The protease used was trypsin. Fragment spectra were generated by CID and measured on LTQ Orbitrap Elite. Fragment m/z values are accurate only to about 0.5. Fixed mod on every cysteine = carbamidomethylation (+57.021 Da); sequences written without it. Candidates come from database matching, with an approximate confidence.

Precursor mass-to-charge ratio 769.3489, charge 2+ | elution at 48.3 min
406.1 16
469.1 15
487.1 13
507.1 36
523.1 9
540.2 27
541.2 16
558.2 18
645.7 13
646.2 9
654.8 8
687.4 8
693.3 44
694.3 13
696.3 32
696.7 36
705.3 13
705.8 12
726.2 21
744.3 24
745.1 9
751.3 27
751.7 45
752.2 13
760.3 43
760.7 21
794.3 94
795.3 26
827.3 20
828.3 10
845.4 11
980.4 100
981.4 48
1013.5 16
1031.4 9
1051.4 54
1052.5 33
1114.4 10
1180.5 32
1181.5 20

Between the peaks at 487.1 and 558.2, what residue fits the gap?
Observed difference: 71.1. Matching residue: alanine (A). Residue mass: 71.0.

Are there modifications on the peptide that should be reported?
No, none.

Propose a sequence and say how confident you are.
AGTQEAWTWTSDGK
Est. probability: 0.99

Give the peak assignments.
406.1 is y4 | 469.1 is b5-H2O | 487.1 is b5 | 507.1 is y5 | 540.2 is b6-H2O | 558.2 is b6 | 654.8 is y11++ | 693.3 is y6 | 694.3 is y6 iso1 | 705.3 is y12++ | 726.2 is b7-H2O | 744.3 is b7 | 745.1 is b7 iso1 | 760.3 is p-H2O++ | 794.3 is y7 | 795.3 is y7 iso1 | 827.3 is b8-H2O | 845.4 is b8 | 980.4 is y8 | 981.4 is y8 iso1 | 1031.4 is b9 | 1051.4 is y9 | 1052.5 is y9 iso1 | 1114.4 is b10-H2O | 1180.5 is y10 | 1181.5 is y10 iso1

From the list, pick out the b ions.
b5, b6, b7, b8 and b9.

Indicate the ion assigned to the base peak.
The peak at m/z 980.4 comes from y8, that is, the last 8 residues (WTWTSDGK), charge 1+.

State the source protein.
Chaperone protein HtpG (htpG, A0AAJ1A6B5, Rhizobium leguminosarum), residues 150 to 163 (shared; other genes: 1).